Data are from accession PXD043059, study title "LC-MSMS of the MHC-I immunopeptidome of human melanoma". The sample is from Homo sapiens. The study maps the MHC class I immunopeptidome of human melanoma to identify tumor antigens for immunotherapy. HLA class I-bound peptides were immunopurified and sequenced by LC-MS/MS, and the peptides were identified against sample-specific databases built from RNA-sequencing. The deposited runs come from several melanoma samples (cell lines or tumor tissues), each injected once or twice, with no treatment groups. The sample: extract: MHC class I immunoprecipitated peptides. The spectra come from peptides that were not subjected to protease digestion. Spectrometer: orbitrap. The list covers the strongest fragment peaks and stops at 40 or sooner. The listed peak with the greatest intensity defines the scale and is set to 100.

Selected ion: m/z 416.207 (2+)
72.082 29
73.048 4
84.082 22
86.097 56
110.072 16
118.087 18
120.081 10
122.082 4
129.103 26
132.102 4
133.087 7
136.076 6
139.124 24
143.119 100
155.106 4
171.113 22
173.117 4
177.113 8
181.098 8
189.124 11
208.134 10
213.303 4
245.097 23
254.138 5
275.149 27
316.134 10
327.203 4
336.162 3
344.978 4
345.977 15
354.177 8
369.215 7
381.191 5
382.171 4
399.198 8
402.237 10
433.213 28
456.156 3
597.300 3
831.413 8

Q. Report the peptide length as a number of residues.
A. It has 9 residues.

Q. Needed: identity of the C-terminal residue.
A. V, valine.

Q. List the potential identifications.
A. GLGGNPM[+15.9949]AV
Reliability: confident, 99%

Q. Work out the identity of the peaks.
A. y1 118.087; y2 189.124; y3 336.162; y4 433.213; b2 171.113; b5 399.198; y4-CH4SO 369.215; y7-CH4SO 597.300; b5-H2O 381.191; b5-NH3 382.171; a2 143.119; internal PM[+15.9949] 245.097; internal PM[+15.9949]A 316.134; V immonium 72.082; L/I immonium 86.097